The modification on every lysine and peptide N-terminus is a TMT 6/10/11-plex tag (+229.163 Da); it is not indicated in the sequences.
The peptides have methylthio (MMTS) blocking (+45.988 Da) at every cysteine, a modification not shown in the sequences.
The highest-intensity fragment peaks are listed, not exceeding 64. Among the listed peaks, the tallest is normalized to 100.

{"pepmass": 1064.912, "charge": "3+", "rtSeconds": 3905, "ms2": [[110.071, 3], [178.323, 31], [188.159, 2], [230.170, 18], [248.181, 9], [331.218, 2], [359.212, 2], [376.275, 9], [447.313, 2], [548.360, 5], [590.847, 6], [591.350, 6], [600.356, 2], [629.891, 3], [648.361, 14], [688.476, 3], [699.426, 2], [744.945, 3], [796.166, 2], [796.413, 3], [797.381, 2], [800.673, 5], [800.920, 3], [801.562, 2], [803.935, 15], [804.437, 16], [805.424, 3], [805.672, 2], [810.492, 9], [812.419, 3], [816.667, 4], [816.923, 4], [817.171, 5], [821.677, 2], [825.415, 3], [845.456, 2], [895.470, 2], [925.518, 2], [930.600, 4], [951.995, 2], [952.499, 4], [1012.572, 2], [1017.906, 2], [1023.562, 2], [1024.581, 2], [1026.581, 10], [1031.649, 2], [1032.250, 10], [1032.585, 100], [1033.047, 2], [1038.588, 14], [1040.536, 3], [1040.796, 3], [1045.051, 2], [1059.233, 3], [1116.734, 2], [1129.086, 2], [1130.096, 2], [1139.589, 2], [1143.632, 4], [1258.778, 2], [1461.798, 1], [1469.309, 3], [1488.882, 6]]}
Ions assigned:
* 376.275 = y1
* 447.313 = y2
* 548.360 = y3
* 810.492 = y5
* 925.518 = y6
* 1024.581 = y7
* 590.847 = y8(2+)
* 648.361 = y9(2+)
* 803.935 = y12(2+)
* 331.218 = b1
* 688.476 = b2
* 801.562 = b3
* 930.600 = b4
* 1031.649 = b5
* 1258.778 = b7
* 629.891 = b7(2+)
* 845.456 = y13-H3PO4(2+)
* 1488.882 = b9-H3PO4
* 744.945 = b9-H3PO4(2+)
* 1032.250 = prec-H3PO4(3+)
* 1059.233 = prec-NH3(3+)
* 230.170 = whole tag
* 591.350 = y8(2+) 13C
* 804.437 = y12(2+) 13C
Likeliest peptide: TKIETLNFT[Phospho]PVDDRVDYVTAK
How sure: firm
Could also be: none
Modifications: phosphorylation on T9; Molecular formula: C132[13C]12H234N30[15N]3O45P; Theoretical neutral mass: 3191.7088 Da; Matched intensity: 37%; Bonds covered: 15 of 20; Order not fixed by the main ion series: L6-N7, F8-T9, P10-D12, Y17-V18

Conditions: Sample from Mus musculus. Digestion was done with trypsin. Data acquired on Orbitrap Fusion Lumos.